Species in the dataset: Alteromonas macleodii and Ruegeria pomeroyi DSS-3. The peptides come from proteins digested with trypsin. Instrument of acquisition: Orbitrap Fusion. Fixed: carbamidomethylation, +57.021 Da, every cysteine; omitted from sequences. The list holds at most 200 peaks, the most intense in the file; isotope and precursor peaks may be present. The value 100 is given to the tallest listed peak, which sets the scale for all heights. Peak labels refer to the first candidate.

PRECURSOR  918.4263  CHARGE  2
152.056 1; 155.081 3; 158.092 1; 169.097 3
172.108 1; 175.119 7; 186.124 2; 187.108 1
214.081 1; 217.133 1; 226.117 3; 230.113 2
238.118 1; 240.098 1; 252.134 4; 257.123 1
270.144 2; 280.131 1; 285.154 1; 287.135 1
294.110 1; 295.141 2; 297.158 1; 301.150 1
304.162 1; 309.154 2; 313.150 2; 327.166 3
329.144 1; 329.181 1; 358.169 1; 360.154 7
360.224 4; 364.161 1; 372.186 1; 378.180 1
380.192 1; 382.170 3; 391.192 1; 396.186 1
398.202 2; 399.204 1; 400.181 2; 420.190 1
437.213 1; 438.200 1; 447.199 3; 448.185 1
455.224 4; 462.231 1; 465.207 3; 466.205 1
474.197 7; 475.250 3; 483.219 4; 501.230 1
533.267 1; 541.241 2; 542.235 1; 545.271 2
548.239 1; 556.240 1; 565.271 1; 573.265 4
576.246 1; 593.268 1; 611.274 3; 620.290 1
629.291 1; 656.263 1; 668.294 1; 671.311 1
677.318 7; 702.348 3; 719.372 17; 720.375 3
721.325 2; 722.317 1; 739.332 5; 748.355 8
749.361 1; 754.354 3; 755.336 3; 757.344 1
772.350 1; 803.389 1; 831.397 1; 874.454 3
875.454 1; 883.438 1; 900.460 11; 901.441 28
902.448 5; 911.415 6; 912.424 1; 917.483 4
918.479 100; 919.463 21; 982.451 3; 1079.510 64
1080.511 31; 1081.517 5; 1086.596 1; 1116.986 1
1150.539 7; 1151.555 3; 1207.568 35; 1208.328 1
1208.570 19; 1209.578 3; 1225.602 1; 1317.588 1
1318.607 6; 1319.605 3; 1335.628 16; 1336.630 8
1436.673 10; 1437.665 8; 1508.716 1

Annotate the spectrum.
155.081: int GP; 158.092: y1-NH3+; 169.097: int PA; 175.119: y1+; 214.081: b3-H2O+; 226.117: int GPA; 230.113: int TQ; 252.134: int PAT-H2O; 257.123: int QGA; 270.144: int PAT; 287.135: y2-NH3+; 297.158: int GAPA; 301.150: a4+; 304.162: y2+; 313.150: int SGPA; 327.166: int GPAT; 329.144: b4+; 358.169: int ATQG; 372.186: a5+; 382.170: b5-H2O+; 391.192: y3+; 398.202: int PATQ; 400.181: b5+; 455.224: int PATQG; 462.231: y4+; 483.219: b6-H2O+; 501.230: b6+; 533.267: y5+; 611.274: b7-H2O+; 620.290: y6+; 629.291: b7+; 668.294: b8-H2O+; 677.318: y7+; 739.332: b9-H2O+; 748.355: y8+; 749.361: y8+ isotope; 754.354: y16++; 757.344: b9+; 831.397: y18++; 911.415: y9+; 912.424: y9+ isotope; 982.451: y10+; 1079.510: y11+; 1080.511: y11+ isotope; 1081.517: y11+ 2nd isotope; 1150.539: y12+; 1207.568: y13+; 1208.570: y13+ isotope; 1209.578: y13+ 2nd isotope; 1318.607: y14-NH3+; 1319.605: y14-NH3+ isotope; 1335.628: y14+; 1336.630: y14+ isotope; 1436.673: y15+; 1437.665: y15+ isotope

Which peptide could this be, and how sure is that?
SSGPATQGAPAYAGSAASER
Confidence: firm, 99%

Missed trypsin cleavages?
No, none.

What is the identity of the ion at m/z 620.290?
m/z 620.290, ion y6+, the last 6 residues (SAASER), charge 1+.

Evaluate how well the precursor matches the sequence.
Taking 918.4296 as the calculated m/z, the error equals -3.6 ppm.